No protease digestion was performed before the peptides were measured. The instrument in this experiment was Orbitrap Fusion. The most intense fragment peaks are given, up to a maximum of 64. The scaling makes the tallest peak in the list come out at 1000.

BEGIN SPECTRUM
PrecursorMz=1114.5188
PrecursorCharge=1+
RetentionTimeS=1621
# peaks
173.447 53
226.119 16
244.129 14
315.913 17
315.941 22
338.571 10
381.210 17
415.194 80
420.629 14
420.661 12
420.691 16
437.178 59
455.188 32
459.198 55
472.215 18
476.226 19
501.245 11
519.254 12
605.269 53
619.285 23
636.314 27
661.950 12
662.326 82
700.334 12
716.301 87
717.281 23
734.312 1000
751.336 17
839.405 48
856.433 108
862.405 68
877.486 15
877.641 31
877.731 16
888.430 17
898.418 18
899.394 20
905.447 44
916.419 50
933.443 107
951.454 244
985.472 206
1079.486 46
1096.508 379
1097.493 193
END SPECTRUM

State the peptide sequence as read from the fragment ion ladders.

The precursor's neutral mass is 1113.512 Da, given m/z 1114.5188 and charge 1+.

y series | from C-terminus | start H2O + H+ (19.018):
y(n) 381.210: +362.192 = a stretch of undetermined residues
y(n) 700.334: +319.124 = a stretch of undetermined residues
y(n) 856.433: +156.099 = R
y(n) 985.472: +129.039 = E
Delta mass, final y ion to intact peptide (MH+): 129.05 = E

The b ladder begins at 1.007 (a proton) and is read from the N-terminus:
b(n) 415.194: +414.187 = a stretch of undetermined residues
b(n) 472.215: +57.021 = G
b(n) 619.285: +147.070 = F
b(n) 734.312: +115.027 = D
b(n) 862.405: +128.093 = K
b(n) 933.443: +71.038 = A
Spacing between the final b ion and MH+ minus water: 163.07 = Y

The match is EERGFDKAY (calculated mass 1113.509 Da).

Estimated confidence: confident
Annotated peaks: y3 = 381.210, y6 = 700.334, y7 = 856.433, y8 = 985.472, b3 = 415.194, b4 = 472.215, b5 = 619.285, b6 = 734.312, b7 = 862.405, b8 = 933.443, y7-NH3 = 839.405, b4-NH3 = 455.188, b6-H2O = 716.301, b6-NH3 = 717.281, b8-NH3 = 916.419, a8 = 905.447, precursor-H2O = 1096.508, precursor-NH3 = 1097.493, internal DK = 244.129, internal RGFD = 476.226